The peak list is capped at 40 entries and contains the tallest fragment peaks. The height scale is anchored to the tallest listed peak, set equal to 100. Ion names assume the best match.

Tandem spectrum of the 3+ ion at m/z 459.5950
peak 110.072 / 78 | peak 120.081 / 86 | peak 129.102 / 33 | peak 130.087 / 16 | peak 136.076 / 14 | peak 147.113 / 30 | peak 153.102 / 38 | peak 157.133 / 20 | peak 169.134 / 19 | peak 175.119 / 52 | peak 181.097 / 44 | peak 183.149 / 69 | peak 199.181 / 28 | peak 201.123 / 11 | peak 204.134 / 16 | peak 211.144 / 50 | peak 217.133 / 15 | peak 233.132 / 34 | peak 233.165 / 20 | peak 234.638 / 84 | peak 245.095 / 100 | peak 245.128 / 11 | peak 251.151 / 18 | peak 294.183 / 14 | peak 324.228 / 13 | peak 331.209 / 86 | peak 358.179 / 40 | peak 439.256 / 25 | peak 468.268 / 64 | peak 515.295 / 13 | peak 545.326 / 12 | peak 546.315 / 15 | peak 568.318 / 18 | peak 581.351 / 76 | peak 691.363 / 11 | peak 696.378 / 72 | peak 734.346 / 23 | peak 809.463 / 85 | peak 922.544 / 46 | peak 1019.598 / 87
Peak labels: 175.119 -> y1, 331.209 -> y3, 468.268 -> y4, 234.638 -> y4^2, 581.351 -> y5, 696.378 -> y6, 809.463 -> y7, 922.544 -> y8, 1019.598 -> y9, 245.095 -> b2, 358.179 -> b3, 568.318 -> b5, 181.097 -> b2-CH4SO, 294.183 -> b3-CH4SO, 183.149 -> internal LP-CO, 211.144 -> internal LP, 251.151 -> internal LH, 324.228 -> internal LPL, 439.256 -> internal PLLD, 110.072 -> imm. H
Rank 1: PM[+15.9949]LPLLDLHGVR (confidence 95%); P[+15.9949]MLPLLDLHGVR (confidence 5%)
Modified residues: oxidation on M2
Monoisotopic mass: 1375.7646 Da
Bonds covered: 9 of 11
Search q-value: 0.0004
Neutral mass: 1375.763 Da
Residues the ladder does not order: P1-M2, G10-V11

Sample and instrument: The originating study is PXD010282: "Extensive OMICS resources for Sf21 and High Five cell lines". Species in the dataset: Spodoptera frugiperda and Trichoplusia ni. Recorded for this sample: strain: Sf21; material: cells; extract: tryptic peptides, high pH reversed-phase prefractionated; method: MaxQuant Andromeda peak list, HCD FTMS. For digestion, trypsin was used. Peaks come from MaxQuant's processed lists, in which most multiply charged fragments are given as 1+.